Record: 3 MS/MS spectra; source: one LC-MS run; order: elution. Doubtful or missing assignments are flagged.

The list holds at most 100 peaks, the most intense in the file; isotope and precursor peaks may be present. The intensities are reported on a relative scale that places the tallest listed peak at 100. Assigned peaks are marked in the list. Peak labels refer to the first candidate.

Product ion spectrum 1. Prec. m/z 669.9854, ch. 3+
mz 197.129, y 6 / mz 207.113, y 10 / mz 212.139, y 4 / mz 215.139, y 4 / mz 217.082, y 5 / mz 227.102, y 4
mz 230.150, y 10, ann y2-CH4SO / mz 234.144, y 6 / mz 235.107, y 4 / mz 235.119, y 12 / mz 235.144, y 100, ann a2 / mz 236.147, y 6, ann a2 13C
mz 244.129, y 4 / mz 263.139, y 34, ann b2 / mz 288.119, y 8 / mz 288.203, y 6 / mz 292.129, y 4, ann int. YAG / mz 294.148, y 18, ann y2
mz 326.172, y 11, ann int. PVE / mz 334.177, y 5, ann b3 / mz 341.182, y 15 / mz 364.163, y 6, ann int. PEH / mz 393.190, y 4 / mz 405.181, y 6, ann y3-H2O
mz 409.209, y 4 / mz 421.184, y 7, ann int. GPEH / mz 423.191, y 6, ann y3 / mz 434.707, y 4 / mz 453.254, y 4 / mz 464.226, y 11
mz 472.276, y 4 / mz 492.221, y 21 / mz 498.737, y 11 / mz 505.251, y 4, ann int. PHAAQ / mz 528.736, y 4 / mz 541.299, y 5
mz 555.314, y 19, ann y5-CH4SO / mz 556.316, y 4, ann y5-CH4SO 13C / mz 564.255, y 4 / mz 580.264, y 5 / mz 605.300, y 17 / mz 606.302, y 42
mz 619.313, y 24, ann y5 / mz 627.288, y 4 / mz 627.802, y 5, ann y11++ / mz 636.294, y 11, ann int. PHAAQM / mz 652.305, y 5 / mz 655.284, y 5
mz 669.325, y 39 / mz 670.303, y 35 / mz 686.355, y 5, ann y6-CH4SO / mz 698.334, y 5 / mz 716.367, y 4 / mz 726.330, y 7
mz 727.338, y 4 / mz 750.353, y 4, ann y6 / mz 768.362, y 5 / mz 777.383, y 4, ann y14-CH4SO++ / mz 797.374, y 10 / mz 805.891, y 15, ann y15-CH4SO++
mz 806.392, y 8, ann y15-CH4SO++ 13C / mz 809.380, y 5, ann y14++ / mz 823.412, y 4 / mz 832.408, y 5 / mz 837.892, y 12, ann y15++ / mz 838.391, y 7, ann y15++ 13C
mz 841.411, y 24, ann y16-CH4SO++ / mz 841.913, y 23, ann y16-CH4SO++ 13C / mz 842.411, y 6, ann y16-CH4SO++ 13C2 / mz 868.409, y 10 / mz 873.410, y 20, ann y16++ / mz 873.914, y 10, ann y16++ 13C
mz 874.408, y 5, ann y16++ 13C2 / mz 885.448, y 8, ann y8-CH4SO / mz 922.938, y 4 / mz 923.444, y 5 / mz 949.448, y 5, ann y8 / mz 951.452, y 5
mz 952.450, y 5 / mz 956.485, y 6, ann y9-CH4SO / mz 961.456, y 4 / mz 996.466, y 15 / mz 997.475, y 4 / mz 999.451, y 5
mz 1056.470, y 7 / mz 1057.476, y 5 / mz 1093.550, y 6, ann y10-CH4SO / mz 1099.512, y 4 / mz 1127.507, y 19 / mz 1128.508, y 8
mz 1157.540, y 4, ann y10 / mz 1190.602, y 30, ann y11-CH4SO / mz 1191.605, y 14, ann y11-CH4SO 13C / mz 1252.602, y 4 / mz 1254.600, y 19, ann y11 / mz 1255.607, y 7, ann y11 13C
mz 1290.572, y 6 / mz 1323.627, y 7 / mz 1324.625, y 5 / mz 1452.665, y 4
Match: VYAGPEHPHAAQMPVEM(ox)K
P(correct): 99%
Competing matches: none found

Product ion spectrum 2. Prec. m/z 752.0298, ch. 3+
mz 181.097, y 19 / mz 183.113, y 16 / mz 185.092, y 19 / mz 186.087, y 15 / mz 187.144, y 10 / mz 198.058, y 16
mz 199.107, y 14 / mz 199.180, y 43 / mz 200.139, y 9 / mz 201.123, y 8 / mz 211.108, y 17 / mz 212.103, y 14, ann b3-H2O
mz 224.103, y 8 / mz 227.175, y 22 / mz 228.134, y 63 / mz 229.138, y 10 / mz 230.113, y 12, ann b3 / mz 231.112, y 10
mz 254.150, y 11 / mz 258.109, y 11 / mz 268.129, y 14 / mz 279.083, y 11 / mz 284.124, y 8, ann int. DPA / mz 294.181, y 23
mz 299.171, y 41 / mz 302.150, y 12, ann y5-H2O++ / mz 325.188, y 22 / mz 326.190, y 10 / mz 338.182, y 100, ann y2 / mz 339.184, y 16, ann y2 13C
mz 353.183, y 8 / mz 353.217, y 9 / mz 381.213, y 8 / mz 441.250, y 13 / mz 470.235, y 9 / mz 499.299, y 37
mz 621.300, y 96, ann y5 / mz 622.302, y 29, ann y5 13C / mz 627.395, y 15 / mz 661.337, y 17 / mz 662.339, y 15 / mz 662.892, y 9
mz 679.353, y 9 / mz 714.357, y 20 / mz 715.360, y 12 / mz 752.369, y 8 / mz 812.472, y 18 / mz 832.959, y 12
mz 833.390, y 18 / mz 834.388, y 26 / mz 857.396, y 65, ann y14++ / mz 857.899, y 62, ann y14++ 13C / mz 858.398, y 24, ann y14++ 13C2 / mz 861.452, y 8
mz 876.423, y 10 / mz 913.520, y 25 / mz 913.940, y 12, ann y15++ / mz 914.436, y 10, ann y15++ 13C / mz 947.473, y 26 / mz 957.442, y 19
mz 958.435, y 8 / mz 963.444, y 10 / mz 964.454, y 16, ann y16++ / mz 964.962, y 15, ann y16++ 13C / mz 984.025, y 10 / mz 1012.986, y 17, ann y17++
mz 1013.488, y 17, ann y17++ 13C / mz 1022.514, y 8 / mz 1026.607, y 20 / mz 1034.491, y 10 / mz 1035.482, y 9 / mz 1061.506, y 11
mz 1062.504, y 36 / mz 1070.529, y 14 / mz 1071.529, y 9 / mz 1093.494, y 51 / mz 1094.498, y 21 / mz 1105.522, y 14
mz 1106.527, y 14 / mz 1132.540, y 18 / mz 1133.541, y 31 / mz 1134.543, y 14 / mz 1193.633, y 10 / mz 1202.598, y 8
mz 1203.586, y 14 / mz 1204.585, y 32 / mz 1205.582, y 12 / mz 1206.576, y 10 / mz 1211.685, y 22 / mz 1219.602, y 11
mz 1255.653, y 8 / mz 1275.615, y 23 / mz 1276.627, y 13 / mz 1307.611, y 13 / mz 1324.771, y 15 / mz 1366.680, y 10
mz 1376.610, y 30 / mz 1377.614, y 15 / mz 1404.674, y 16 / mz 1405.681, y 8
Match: AASPTLPEAFRDVYDPADYR
P(correct): 90%
Competing matches: none found
Another precursor seems to contribute: LLETAM(ox)QELGQITGQKPQVR, 3+, precursor 752.74. Ions: 227.175 = b2, 499.299 = y4, 627.395 = y5, 812.472 = y7, 913.520 = y8, 1026.607 = y9, 1211.685 = y11, 1324.771 = y12

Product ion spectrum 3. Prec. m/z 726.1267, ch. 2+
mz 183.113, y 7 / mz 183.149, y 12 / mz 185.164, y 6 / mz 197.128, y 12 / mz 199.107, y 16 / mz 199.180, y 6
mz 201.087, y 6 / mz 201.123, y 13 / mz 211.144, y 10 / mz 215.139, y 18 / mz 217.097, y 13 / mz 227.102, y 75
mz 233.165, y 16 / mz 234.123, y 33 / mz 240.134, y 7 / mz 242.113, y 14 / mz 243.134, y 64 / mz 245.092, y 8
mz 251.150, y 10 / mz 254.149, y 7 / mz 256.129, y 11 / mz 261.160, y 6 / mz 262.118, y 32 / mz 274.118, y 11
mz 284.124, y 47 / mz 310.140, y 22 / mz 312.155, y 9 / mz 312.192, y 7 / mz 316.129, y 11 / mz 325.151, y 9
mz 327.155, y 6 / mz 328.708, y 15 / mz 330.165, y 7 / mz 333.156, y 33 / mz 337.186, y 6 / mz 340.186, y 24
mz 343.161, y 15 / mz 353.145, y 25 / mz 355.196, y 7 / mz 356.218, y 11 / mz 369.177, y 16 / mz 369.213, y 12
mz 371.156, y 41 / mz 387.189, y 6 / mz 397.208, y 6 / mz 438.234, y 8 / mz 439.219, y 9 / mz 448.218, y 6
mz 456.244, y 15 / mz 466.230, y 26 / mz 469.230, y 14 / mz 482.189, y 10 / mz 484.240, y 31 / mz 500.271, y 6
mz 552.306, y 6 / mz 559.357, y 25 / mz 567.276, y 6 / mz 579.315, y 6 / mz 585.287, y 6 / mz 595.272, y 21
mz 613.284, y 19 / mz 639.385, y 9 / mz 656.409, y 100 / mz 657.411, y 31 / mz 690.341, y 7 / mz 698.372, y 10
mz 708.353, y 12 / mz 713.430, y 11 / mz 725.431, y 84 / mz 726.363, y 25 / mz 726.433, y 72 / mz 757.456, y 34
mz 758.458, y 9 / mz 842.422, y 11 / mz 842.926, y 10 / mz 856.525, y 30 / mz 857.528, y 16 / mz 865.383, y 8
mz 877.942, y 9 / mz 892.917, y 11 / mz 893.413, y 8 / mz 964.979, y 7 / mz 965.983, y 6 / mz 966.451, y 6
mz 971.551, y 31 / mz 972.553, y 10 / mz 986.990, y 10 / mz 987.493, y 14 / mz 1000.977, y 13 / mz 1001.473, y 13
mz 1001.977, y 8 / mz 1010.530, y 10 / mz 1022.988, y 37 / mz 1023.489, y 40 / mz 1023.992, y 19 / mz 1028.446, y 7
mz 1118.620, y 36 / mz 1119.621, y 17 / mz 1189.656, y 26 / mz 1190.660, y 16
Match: unknown

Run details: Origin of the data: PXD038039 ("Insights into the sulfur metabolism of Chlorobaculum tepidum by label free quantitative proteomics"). This sample is of Chlorobaculum tepidum TLS origin. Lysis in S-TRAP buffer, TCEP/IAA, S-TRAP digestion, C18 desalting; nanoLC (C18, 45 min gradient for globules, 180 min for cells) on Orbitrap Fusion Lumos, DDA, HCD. Sample conditions: material: whole cell lysate; time: 20 hours post incubation. Digested with trypsin. The method of fragmentation was HCD.